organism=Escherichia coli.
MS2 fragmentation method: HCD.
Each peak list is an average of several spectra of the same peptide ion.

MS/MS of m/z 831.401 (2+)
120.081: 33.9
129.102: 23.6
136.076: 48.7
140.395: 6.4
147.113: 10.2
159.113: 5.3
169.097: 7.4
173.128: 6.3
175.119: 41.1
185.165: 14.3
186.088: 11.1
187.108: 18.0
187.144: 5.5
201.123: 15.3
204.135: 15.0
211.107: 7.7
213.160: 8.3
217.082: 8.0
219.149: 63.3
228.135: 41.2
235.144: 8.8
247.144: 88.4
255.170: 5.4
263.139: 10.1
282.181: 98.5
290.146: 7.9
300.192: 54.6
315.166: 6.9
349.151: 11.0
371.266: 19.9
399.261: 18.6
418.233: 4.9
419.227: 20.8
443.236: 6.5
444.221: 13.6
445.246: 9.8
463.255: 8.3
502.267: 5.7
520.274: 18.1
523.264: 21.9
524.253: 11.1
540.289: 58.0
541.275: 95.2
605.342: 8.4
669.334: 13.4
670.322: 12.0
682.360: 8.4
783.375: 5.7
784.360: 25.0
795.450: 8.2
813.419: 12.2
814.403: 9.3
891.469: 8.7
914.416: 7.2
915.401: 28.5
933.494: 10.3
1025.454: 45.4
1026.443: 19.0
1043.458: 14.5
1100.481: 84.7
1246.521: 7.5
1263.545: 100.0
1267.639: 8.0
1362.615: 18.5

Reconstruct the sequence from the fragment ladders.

Since the precursor at m/z 831.401 has charge 2+, its neutral mass is 1660.787 Da.

Here is the y series, read from the C-terminus and starting from water plus a proton (19.018):
y1 175.119: +156.101 = R
y2 290.146: +115.027 = possibly D
y4 444.221: +154.075 = a gap, perhaps G + P
y5 541.275: +97.054 = P
y6 670.322: +129.047 = E
y7 784.360: +114.038 = N
y8 915.401: +131.041 = M
y9 1043.458: +128.057 = Q
y10 1100.481: +57.023 = G
y11 1263.545: +163.064 = Y
y12 1362.615: +99.070 = V
Subtract the last y ion from the whole peptide (MH+): 299.18 = a gap, perhaps L/I + W

The b ladder begins at 1.007 (a proton) and is read from the N-terminus:
b2 187.108: +186.101 = a gap, perhaps S + V
b3 300.192: +113.084 = L/I
b4 399.261: +99.069 = V

So far the sequence reads <186.101>LVYGQMNEP<154.075><115.027>R, with masses in place of the unread parts. L is written for L/I.

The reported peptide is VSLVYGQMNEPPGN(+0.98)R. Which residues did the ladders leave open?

VS accounts for the 186.101 gap (calc. 186.100).
PG accounts for the 154.075 gap (calc. 154.074).
N(+0.98) accounts for the 115.027 gap (calc. 115.027).
Its calculated mass is 1660.788 Da, and the precursor gives 1660.787.

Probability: 95%
Explained peaks: 175.119 = y1 | 290.146 = y2 | 444.221 = y4 | 541.275 = y5 | 670.322 = y6 | 784.360 = y7 | 915.401 = y8 | 1043.458 = y9 | 1100.481 = y10 | 1263.545 = y11 | 1362.615 = y12 | 187.108 = b2 | 300.192 = b3 | 399.261 = b4 | 524.253 = y5-NH3 | 1025.454 = y9-H2O | 1246.521 = y11-NH3 | 169.097 = b2-H2O | 282.181 = b3-H2O | 159.113 = a2 | 371.266 = a4 | 173.128 = internal SL-CO | 185.165 = internal LV-CO | 186.088 = internal GQ | 201.123 = internal SL | 213.160 = internal LV | 235.144 = internal VY-CO | 263.139 = internal VY | 349.151 = internal YGQ | 463.255 = internal SLVY | 136.076 = immonium Y | 1026.443 = y9-H2O+i